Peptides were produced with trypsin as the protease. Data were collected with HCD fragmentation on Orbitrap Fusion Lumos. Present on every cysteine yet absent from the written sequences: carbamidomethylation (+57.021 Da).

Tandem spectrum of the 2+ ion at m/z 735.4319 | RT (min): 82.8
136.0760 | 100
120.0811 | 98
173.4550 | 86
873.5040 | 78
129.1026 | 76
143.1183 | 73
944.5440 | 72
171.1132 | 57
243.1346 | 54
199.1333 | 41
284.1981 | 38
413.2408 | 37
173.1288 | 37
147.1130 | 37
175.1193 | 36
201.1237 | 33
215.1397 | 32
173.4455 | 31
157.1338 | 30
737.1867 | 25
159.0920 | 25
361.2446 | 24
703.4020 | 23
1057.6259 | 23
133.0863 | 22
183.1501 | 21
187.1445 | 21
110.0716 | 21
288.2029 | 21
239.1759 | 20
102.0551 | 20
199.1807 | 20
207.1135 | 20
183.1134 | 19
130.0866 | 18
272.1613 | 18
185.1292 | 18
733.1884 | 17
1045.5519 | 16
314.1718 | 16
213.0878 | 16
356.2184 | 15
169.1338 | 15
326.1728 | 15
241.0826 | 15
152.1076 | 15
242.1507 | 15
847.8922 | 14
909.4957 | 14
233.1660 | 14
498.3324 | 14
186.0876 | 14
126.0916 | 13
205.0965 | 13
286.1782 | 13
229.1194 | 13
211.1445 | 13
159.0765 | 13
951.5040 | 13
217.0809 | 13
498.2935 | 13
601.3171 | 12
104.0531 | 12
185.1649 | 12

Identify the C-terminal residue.
Lysine, written K.

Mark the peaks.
{"imm. E": 102.06, "y1-H2O": 129.10, "y1-NH3": 130.09, "a2": 143.12, "y1": 147.11, "b2": 171.11, "int LAG": 242.15, "b3": 284.20, "int ELA": 314.17, "int LEL": 356.22, "y3": 361.24, "b4": 413.24, "y6": 703.40, "y8": 873.50, "y9": 944.54, "y10": 1057.63}

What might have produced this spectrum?
AVLELAGINDILTK (prob. 99%)

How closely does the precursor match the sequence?
The calculated m/z is 735.4323, so the error is -0.6 ppm.